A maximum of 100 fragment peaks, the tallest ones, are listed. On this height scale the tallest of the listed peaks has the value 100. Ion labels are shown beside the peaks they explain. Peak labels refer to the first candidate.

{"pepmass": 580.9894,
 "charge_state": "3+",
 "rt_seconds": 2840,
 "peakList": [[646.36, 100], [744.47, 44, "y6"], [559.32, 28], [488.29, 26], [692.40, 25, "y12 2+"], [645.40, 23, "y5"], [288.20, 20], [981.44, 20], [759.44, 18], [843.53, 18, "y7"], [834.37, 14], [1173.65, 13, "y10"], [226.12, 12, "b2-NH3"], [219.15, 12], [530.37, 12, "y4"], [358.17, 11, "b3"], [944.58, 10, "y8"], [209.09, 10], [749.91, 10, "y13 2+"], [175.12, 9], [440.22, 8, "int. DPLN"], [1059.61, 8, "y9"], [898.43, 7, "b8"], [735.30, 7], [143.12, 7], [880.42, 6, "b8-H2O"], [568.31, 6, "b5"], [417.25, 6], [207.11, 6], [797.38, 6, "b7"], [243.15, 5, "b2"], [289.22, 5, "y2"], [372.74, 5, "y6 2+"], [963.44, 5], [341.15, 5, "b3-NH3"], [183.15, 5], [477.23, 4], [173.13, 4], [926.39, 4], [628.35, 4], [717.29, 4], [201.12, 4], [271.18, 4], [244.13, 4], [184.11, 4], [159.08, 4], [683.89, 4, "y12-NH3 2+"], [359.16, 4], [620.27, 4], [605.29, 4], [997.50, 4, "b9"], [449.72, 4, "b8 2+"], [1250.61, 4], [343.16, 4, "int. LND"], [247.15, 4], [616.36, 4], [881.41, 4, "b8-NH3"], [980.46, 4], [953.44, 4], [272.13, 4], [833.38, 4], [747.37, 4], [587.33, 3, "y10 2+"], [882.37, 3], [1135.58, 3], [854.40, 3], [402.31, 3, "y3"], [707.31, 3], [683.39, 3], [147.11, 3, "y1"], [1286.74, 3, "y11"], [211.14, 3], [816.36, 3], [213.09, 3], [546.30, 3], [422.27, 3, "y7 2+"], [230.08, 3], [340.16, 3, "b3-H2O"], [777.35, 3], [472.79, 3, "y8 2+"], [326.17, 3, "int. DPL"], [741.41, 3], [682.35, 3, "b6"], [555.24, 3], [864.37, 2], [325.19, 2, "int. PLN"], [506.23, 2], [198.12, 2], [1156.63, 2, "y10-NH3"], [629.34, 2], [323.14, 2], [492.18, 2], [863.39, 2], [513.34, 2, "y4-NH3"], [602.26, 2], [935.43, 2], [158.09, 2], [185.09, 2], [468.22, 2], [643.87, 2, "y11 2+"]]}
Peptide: NKDPLNDTVVDQLK[Methyl]K (0.75); NKDPLNDTVVDQLKK[Methyl] (0.15)
Observed mass: 1739.946 Da

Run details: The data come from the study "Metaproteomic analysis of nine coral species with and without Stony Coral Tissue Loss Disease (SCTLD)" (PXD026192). Conditions of this sample: organism: Pseudodiploria strigosa; material: coral nubbin (tissue with skeleton). The digesting enzyme was trypsin. Tandem mass spectra were obtained on Orbitrap Fusion Lumos.